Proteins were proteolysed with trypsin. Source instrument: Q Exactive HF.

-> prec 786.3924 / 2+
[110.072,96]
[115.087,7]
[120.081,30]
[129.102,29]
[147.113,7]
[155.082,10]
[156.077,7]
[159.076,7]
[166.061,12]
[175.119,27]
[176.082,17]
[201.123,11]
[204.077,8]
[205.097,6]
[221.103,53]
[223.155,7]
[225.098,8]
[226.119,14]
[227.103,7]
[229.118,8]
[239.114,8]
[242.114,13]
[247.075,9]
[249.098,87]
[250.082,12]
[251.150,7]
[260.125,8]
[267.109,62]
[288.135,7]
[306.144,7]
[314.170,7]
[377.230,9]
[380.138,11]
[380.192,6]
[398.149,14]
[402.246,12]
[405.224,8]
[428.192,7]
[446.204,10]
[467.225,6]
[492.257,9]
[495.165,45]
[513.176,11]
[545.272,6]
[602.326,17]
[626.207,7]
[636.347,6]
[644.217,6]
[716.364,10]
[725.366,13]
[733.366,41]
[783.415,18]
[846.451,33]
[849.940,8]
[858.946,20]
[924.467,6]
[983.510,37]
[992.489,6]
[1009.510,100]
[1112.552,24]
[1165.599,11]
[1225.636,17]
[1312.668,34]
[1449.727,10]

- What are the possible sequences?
  TGTFGVPEFGTGFVR
Confidence: highly likely
Competing matches: none

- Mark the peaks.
  120.08 = immonium F; 159.08 = b2; 175.12 = y1; 242.11 = b3-H2O; 260.13 = b3; 288.14 = int(GTF-H2O); 306.14 = int(GTF); 446.20 = b5-H2O; 545.27 = b6-H2O; 636.35 = y6; 783.42 = y7; 992.49 = y9-NH3; 1009.51 = y9; 1165.60 = y11; 1312.67 = y12
Likely co-fragmented peptide: EHMDMPGLHSLEHLMAENIR/3 at m/z 787.37, with 267.11 = b2; 398.15 = b3; 402.25 = y3; 513.18 = b4; 602.33 = y5; 644.22 = b5; 733.37 = y6; 846.45 = y7; 983.51 = y8; 1112.55 = y9; 1225.64 = y10; 1449.73 = y12